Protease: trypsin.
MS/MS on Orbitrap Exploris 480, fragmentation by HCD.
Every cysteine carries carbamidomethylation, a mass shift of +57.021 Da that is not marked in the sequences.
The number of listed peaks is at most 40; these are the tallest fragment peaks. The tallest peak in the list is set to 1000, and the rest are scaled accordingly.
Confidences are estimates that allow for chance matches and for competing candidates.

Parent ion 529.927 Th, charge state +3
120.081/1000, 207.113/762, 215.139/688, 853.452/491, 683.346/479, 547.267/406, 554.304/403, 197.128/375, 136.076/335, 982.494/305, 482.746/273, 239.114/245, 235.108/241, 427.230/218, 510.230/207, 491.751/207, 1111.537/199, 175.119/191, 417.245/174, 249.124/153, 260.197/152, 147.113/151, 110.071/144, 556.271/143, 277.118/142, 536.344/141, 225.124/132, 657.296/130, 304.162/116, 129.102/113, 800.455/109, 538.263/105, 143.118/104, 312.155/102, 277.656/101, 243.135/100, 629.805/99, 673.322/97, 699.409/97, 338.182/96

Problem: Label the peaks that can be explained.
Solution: immonium H at 110.07; immonium F at 120.08; y(1)+ at 175.12; int. SF-CO at 207.11; a(2)+ at 215.14; b(2)-H2O+ at 225.12; int. SF at 235.11; b(2)+ at 243.14; int. FE-CO at 249.12; int. FE at 277.12; y(4)++ at 277.66; y(2)+ at 304.16; b(3)-H2O+ at 312.16; y(3)+ at 417.25; y(7)++ at 427.23; y(8)-H2O++ at 482.75; y(8)++ at 491.75; y(9)-H2O++ at 547.27; y(4)+ at 554.30; y(9)++ at 556.27; y(10)++ at 629.81; y(11)++ at 673.32; y(5)+ at 683.35; y(7)+ at 853.45; y(8)+ at 982.49; y(9)+ at 1111.54

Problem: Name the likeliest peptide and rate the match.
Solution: ELSFEEGIEHLER
How sure: firm